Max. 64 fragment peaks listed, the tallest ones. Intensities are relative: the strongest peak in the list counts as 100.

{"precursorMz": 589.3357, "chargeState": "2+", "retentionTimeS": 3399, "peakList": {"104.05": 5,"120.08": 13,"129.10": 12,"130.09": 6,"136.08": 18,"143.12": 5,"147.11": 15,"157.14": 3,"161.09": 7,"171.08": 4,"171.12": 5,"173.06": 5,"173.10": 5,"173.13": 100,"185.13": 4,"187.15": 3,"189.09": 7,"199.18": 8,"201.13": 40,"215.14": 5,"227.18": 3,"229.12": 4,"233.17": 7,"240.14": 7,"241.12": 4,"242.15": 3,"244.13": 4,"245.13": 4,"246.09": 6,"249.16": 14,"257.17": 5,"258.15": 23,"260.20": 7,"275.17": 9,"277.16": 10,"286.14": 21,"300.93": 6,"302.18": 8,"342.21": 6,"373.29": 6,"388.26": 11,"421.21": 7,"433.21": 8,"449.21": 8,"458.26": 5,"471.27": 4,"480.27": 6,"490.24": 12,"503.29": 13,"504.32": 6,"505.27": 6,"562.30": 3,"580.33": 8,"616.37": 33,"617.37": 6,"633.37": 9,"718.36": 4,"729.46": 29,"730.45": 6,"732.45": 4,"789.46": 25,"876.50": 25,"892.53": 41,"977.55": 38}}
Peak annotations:
147.11: y(1)
260.20: y(2)
373.29: y(3)
633.37: y(5)
732.45: y(6)
789.46: y(7)
876.50: y(8)
977.55: y(9)
201.13: b(2)
302.18: b(3)
129.10: y(1)-H2O
130.09: y(1)-NH3
480.27: y(9)-H2O²⁺
173.13: a(2)
580.33: p-H2O²⁺
161.09: int. TS-CO
171.08: int. TS-H2O
187.15: int. LT-CO
189.09: int. TS
199.18: int. LL-CO
215.14: int. LT
227.18: int. LL
229.12: int. VE
244.13: int. SGV
245.13: int. ML
286.14: int. GVE
104.05: immonium M
Putative IDs: {"SLTSGVEMLLK": "almost certain, 99%"}
Mass error: +12.2 ppm | Matched intensity: 52% | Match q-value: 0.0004 | Observed mass: 1176.657 Da | Order not shown by the fragments: S1-L2, E7-M8

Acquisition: Recorded for this sample: material: bacterial cells; medium: meat simulation medium; time: exponential growth phase. Cleavage enzyme: trypsin. Which instrument and fragmentation? Q Exactive HF-X and HCD.